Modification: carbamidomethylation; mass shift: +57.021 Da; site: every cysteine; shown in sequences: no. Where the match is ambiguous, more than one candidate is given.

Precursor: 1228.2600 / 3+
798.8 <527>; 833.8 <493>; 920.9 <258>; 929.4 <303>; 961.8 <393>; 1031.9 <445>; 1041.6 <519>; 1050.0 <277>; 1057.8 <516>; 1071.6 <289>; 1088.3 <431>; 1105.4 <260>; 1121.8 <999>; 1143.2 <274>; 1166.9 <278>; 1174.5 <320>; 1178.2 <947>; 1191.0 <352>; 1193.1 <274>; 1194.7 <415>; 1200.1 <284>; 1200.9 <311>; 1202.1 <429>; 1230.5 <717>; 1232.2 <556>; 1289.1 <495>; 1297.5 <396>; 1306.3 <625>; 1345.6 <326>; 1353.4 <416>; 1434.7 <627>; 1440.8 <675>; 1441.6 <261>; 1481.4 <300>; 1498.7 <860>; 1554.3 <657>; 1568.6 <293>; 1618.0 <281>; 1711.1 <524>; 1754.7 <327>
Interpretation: none found

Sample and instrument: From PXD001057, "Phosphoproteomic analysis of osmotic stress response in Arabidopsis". Sampled organism(s): Arabidopsis thaliana. Experimental condition: strain: Columbia-0; genotype: wild type; time: 10 d growth, 5 min treatment; medium: modified Murashige and Skoog liquid medium with 1% sucrose; extract: soluble fraction, phosphopeptides enriched by TiO2; fraction: SCX fraction 7. Spectra were acquired on LTQ Orbitrap. Fragments were measured at unit resolution, so match them within 0.5 m/z.